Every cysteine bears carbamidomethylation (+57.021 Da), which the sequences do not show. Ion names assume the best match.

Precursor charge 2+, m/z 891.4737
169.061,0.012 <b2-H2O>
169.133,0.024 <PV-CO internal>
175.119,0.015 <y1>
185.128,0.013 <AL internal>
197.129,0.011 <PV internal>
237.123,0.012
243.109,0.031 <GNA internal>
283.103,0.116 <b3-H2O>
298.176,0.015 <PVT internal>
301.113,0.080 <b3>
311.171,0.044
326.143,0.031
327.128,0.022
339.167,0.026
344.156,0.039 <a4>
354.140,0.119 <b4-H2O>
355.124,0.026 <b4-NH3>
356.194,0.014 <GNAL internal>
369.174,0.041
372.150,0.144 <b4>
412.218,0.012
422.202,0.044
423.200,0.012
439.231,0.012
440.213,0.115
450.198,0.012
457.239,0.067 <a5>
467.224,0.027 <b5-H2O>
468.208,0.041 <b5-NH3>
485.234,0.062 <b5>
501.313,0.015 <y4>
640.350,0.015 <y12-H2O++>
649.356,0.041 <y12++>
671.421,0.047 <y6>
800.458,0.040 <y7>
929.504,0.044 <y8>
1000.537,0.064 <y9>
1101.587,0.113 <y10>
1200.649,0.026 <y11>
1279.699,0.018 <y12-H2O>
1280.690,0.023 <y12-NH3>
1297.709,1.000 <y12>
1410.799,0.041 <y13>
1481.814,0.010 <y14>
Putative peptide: EGNALPVTAEEGINVIR
Posterior probability: 0.99
Modified residues: none
Formula: C76H128N22O27
Theoretical neutral mass: 1780.9319 Da
Explained intensity: 86%
Protein: Oxidoreductase (BATR1942_14725, A0ABM5M1E2)
Location: 313-329
Order taken from the database: E1-N3, G12-I13, N14-I16

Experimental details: The sample material stems from Bacillus atrophaeus ATCC 9372. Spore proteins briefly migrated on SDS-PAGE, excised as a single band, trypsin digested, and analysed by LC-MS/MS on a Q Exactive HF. The sample: strain: ATCC 9372; material: spores; extract: SDS-PAGE single band, trypsin digest. Proteins were digested with trypsin. What were the spectra measured on? Q Exactive HF.